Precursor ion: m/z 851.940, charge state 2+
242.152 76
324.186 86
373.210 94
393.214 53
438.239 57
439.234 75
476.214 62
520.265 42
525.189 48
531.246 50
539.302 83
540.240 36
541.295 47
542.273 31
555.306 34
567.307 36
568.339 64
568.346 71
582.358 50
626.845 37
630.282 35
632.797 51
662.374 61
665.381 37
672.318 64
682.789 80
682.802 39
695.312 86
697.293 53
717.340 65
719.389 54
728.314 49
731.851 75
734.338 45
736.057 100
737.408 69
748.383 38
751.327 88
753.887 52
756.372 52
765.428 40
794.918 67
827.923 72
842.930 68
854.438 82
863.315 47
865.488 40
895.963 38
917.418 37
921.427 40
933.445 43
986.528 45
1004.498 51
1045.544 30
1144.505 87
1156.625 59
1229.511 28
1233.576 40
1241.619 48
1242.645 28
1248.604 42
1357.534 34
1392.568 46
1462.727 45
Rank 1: FNSISPGGILESQPEK
Confidence in the match: 0.60
Precursor neutral mass: 1701.865 Da
Fragment matches: 373.210 is y3+ | 717.340 is y6+ | 1241.619 is y12+ | 986.528 is b10+ | 520.265 is y10-H2O++ | 531.246 is b5-H2O+ | 842.930 is p-H2O++

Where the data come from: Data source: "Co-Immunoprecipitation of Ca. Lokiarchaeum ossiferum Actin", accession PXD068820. Sample species: Candidatus Lokiarchaeum ossiferum. Recorded for this sample: material: formaldehyde-crosslinked cell lysate; treatment: anti-Lokiactin antibody pull-down; extract: immunoprecipitation, on-bead digest. Proteins were proteolysed with trypsin. These spectra were measured on timsTOF HT.